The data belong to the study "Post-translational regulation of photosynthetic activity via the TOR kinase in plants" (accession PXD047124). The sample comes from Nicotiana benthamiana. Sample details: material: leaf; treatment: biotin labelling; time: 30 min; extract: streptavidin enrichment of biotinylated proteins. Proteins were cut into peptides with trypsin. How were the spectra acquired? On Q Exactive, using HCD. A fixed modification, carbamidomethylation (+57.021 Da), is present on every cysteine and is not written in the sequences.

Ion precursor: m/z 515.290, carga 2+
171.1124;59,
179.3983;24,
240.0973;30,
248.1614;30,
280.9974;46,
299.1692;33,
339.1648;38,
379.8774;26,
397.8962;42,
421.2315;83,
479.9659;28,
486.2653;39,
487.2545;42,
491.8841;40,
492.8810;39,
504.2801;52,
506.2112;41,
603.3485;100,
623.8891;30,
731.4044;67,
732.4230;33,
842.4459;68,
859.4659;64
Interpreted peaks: 248.1614 -> y_2 +TK | 504.2801 -> y_4 +QQ | 603.3485 -> y_5 +V | 731.4044 -> y_6 +Q | 859.4659 -> y_7 +Q | 171.1124 -> b_2 +AV | 299.1692 -> b_3 +Q | 486.2653 -> y_4-H2O | 487.2545 -> y_4-NH3 | 842.4459 -> y_7-NH3 | 421.2315 -> y_7-H2O++
Sequence: AVQQVQQTK, 0.99
Modifications: none; Formula: C43H76N14O15; Monoisotopic mass: 1028.5615 Da; Explained intensity: 60%; Neutral mass: 1028.565 Da